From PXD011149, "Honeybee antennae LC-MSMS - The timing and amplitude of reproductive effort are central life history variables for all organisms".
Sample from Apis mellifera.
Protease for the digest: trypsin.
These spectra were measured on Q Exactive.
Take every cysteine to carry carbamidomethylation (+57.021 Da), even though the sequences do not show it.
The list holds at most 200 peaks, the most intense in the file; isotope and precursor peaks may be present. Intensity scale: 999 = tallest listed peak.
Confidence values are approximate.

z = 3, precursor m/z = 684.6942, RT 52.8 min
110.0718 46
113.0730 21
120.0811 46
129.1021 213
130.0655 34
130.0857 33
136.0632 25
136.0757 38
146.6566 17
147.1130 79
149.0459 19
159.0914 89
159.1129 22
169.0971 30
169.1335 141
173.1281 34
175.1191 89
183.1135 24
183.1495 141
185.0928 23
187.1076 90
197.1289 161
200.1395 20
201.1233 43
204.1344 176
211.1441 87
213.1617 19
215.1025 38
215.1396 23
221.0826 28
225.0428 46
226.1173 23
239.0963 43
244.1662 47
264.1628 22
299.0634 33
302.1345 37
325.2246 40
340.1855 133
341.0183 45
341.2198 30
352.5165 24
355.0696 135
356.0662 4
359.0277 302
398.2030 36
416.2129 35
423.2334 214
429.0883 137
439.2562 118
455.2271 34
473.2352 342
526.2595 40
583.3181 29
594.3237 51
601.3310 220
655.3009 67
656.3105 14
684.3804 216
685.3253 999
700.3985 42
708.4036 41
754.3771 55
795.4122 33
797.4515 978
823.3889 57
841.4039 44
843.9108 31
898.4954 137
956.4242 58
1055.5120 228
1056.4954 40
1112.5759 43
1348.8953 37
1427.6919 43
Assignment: VPIEWESVDVTPVKGPDGK [confident, 99%]
Mods: none | Chemical formula: C93H146N22O30 | Calculated mass: 2051.0575 Da | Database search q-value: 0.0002 | Taxon: Apis mellifera | Neutral mass: 2051.061 Da | Stretches of unproven order: V1-P2, I3-E4, W5-E6, V8-D9, P16-D17
Explained peaks:
- y1-H2O, 129.1021
- y1-NH3, 130.0857
- y1, 147.1130
- imm. W, 159.0914
- a2, 169.1335
- int. VT-CO, 173.1281
- int. VT-H2O, 183.1135
- int. PI-CO, 183.1495
- y2-NH3, 187.1076
- b2, 197.1289
- int. VT, 201.1233
- y2, 204.1344
- int. PI, 211.1441
- int. VD, 215.1025
- y3-NH3, 302.1345
- int. PVK, 325.2246
- int. PIE, 340.1855
- y4-H2O, 398.2030
- y4, 416.2129
- b4, 439.2562
- y5-H2O, 455.2271
- y5, 473.2352
- y6-H2O, 583.3181
- int. PVKGPD, 594.3237
- y6, 601.3310
- y7, 700.3985
- b6, 754.3771
- y8, 797.4515
- b7-H2O, 823.3889
- b7, 841.4039
- y9, 898.4954
- b9, 1055.5120